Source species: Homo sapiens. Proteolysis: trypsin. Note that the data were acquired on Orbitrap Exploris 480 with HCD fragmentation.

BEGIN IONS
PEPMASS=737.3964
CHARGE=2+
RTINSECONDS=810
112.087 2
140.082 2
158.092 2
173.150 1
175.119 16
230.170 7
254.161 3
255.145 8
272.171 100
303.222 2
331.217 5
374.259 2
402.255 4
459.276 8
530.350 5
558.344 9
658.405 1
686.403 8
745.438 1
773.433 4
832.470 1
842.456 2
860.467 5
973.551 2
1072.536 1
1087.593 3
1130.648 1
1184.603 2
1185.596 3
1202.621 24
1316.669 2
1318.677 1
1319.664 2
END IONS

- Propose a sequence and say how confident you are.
  (+229.16)-TAGVQSSLNDPR (99%)

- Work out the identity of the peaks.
  y1 175.119, y2 272.171, y10 1072.536, b1 331.217, b2 402.255, b3 459.276, b4 558.344, b5 686.403, b6 773.433, b7 860.467, b8 973.551, b9 1087.593, b10 1202.621, y1-NH3 158.092, y2-H2O 254.161, y2-NH3 255.145, b7-H2O 842.456, b10-H2O 1184.603, b10-NH3 1185.596, a1 303.222, a2 374.259, a4 530.350, a5 658.405, a6 745.438, a7 832.470, imm R-NH3 112.087, tag ion 230.170

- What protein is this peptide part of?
  Retinol-binding protein 3 (RBP3, P10745), residues 75 to 86.

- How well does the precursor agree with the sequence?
  With a calculated m/z of 737.3966, the error comes to -0.2 ppm.

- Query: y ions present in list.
  y1, y2 and y10.

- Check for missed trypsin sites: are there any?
  It has none.